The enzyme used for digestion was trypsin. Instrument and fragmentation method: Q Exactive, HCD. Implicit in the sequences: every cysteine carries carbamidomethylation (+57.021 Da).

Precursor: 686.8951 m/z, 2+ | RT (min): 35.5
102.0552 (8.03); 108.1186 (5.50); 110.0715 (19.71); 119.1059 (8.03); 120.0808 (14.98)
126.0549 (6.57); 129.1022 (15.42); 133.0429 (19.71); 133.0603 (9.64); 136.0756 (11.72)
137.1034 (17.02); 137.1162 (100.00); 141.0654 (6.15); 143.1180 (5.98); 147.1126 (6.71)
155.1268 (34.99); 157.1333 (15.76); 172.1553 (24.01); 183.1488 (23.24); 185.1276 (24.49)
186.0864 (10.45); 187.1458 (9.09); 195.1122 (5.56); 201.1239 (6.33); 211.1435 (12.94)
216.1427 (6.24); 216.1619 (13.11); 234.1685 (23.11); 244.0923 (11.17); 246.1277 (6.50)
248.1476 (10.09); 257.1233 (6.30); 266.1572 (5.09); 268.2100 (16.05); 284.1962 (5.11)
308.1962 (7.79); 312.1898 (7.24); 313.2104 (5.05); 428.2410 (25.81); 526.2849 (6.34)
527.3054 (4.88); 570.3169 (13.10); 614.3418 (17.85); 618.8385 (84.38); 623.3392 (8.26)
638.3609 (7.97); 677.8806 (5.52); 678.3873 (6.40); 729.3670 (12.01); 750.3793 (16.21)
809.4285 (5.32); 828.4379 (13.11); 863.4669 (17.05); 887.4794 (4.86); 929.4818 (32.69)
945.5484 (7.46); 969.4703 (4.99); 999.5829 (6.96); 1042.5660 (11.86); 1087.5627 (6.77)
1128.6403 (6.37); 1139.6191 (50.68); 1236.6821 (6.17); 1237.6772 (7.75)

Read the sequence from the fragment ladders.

Charge 2+ and m/z 686.8951 put the neutral mass of the precursor at 1371.776 Da.

The y-ion series, read from the C-terminus, with a start of 19.018 (water plus a proton):
y1 155.1268: +136.1090 = K(+8.01)
y2 268.2100: +113.0832 = L/I
y3 428.2410: +160.0310 = C(+57.02)
y4 527.3054: +99.0644 = V
y5 614.3418: +87.0364 = S
y6 729.3670: +115.0252 = D
y7 828.4379: +99.0709 = V
y8 929.4818: +101.0439 = T
y9 1042.5660: +113.0842 = L/I
y10 1139.6191: +97.0531 = P
y11 1236.6821: +97.0630 = P
Gap between the last y ion and the whole peptide (MH+): 136.10 = K(+8.01)

b ions: N-terminus first, starting mass one proton (1.007):
b? 234.1685: +233.1612 = residues not identified by this step
b? 945.5484: +711.3799 = residues not identified by this step
How far from the last b ion to MH+ minus water? 409.22 = residues not identified by this step

Peptide: K(+8)PPITVDSVCLK(+8) | calculated mass: 1371.777 Da. The mass differences alone cannot distinguish L from I.

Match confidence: 0.99
Ions assigned:
y1+ 155.13
y2+ 268.21
y3+ 428.24
y4+ 527.31
y5+ 614.34
y6+ 729.37
y7+ 828.44
y8+ 929.48
y9+ 1042.57
y10+ 1139.62
y10++ 570.32
y11+ 1236.68
y11++ 618.84
b2+ 234.17
b9+ 945.55
y1-H2O+ 137.12
b3-H2O+ 313.21
b10-H2O+ 1087.56
precursor-NH3++ 678.39
internal PI-CO 183.15
internal PP 195.11
internal TV 201.12
internal PI 211.14
internal PPI 308.20
internal PIT 312.19
internal PITVD 526.28
internal PPITVD 623.34
immonium C(cam) 133.04
y11+ isotope 1237.68